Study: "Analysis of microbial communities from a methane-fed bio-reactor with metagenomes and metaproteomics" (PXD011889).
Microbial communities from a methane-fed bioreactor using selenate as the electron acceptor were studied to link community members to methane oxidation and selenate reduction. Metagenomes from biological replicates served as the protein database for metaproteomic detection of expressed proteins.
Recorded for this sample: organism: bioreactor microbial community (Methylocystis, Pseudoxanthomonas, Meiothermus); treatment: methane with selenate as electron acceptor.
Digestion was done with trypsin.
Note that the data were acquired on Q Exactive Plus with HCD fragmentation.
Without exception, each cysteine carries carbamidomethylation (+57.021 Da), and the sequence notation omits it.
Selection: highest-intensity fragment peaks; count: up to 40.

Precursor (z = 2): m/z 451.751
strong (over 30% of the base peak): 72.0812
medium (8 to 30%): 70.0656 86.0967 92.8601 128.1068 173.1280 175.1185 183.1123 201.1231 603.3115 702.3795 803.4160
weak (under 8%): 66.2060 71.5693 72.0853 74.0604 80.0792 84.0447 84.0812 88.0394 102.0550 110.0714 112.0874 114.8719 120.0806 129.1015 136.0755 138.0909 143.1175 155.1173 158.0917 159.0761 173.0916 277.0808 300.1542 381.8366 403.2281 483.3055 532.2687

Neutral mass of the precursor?
901.487 Da, found by subtracting 1.00728 from the m/z and multiplying the difference by 2.

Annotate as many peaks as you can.
175.1185  y1+
403.2281  y3+
603.3115  y5+
702.3795  y6+
201.1231  b2+
158.0917  y1-NH3+
183.1123  b2-H2O+
173.1280  a2+
300.1542  internal VEA
72.0812  immonium V
84.0447  immonium E-H2O
86.0967  immonium L/I
102.0550  immonium E
112.0874  immonium R-NH3

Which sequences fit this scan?
SLVEAVQ[+0.9840]R [95%]

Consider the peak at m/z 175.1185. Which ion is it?
That peak, m/z 175.1185, is y1+: the last residue (R), charge 1+.

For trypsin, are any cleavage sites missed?
Zero missed sites.

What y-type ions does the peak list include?
y1, y3, y5 and y6.

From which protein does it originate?
NYN domain-containing protein (LMG27198_31260, A0A9W6LT91, Methylocystis echinoides), residues 124 to 131 (other genes whose proteins hold it: 1).